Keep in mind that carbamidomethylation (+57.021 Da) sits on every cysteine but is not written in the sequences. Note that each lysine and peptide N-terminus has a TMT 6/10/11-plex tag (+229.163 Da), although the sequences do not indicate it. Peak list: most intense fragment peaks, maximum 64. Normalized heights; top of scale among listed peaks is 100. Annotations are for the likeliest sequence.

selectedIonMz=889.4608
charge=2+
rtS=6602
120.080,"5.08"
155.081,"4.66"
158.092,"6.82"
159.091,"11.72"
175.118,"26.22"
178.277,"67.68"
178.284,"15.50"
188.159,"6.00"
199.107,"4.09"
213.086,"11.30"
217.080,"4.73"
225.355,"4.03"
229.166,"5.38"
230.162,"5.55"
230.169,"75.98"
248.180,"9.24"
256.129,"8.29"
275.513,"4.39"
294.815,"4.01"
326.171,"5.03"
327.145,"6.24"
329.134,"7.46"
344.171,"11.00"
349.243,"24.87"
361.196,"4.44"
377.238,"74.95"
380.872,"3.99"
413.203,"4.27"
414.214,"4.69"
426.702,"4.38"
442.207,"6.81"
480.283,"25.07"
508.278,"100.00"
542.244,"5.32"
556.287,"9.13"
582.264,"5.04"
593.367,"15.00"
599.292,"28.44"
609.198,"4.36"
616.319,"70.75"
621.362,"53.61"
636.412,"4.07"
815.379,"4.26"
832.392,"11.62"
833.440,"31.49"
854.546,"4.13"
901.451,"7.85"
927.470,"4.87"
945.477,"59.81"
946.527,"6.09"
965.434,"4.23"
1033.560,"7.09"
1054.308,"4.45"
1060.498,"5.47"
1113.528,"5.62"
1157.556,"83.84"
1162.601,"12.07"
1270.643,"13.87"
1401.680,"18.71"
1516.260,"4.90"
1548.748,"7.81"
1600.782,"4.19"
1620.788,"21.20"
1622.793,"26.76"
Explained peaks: y1 +R 175.118, y2 +W 361.196, y5 +PGT 616.319, y7 +SE 832.392, y8 +I 945.477, y9 +D 1060.498, y10 +P 1157.556, y11 +I 1270.643, y12 +M 1401.680, b1 +F 377.238, b2 +M 508.278, b3 +I 621.362, b5 +PD 833.440, b6 +I 946.527, b7 +S 1033.560, b8 +E 1162.601, y1-NH3 158.092, y2-NH3 344.171, y5-NH3 599.292, y8-H2O 927.470, a1 349.243, a2 480.283, a3 593.367, internal PG 155.081, internal PD 213.086, internal SE 217.080, internal PGT 256.129, internal IPD 326.171, internal PDIS 413.203, internal PGTW 442.207, internal PDISE 542.244, immonium F 120.080, immonium W 159.091, whole tag 230.169
Hits:
1. FMIPDISEPGTWR (secure, 99%)
Modifications: only the fixed ones; Formula: C79[13C]4H125N18[15N]O22S; Calculated monoisotopic mass: 1776.9072 Da; Mass error: -0.1 ppm; Matched intensity: 76%; Cleavages seen: 10 of 12; Neutral mass: 1776.907 Da; Peptide ends: one end was not made by the enzyme; Stretches of unproven order: P9-T11

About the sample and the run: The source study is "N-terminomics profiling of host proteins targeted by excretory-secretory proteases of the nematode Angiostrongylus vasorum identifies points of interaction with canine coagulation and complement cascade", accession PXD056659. Species listed for the study: Canis lupus familiaris and Angiostrongylus vasorum. Sample conditions: material: plasma (citrate); health: healthy; tmt channels: Angiostrongylus vasorum ESP-treated and PBS control, 5 dogs each; extract: post-polymer N-terminal peptides (TAILS). Enzymatic digestion was performed using trypsin. Recorded with HCD fragmentation (instrument: Orbitrap Fusion Lumos).